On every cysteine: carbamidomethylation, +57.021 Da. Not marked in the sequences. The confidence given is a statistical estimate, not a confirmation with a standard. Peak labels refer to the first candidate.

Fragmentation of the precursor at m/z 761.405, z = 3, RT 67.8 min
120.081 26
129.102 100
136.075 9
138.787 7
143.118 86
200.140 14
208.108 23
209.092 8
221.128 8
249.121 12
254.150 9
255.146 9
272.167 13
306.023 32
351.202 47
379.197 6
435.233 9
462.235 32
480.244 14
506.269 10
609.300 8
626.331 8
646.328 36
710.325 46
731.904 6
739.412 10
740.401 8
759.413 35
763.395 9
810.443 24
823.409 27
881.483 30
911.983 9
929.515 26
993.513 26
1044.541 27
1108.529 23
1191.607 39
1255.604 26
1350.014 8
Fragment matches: {"272.167": "y2 +PR", "435.233": "y3 +Y", "506.269": "y4 +A", "710.325": "y6 +GM(ox)", "823.409": "y7 +L", "993.513": "y9 +GI", "1108.529": "y10 +D", "1255.604": "y11 +F", "763.395": "y14++ +AAK", "646.328": "y6-CH4SO", "759.413": "y7-CH4SO", "929.515": "y9-CH4SO", "1044.541": "y10-CH4SO", "1191.607": "y11-CH4SO", "208.108": "b2-H2O", "209.092": "b2-NH3", "379.197": "b4-NH3", "480.244": "b5-NH3", "626.331": "b6-H2O", "739.412": "b7-H2O", "740.401": "b7-NH3", "810.443": "b8-H2O", "881.483": "b9-H2O", "255.146": "a3", "200.140": "internal AK", "221.128": "internal TF-CO", "249.121": "internal TF", "462.235": "internal AKFD", "120.081": "Imm-F", "136.075": "Imm-Y"}
Putative peptide: QPGITFIAAKFDGILGM(ox)AYPR (prob. 90%)
PTMs: oxidation on M17
Molecular formula: C106H164N26O28S
Theoretical neutral mass: 2281.1929 Da
Intensity explained: 66%
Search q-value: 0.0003
Protein: Cathepsin D (CTSD, P07339)
Organism: Homo sapiens
Neutral mass: 2281.193 Da
Residues the ladder does not order: Q1-I7, A8-K10, G13-I14, G16-M17, P20-R21

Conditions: This one is from Homo sapiens. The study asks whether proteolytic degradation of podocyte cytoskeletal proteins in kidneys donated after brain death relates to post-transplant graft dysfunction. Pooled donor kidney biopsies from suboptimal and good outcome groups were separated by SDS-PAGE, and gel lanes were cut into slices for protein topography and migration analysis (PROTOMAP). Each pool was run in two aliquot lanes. Sample details: run type: fraction series; material: kidney cortex biopsy, pooled; fraction: gel slice 18. Cleavage enzyme: trypsin. Which instrument? Q Exactive HF.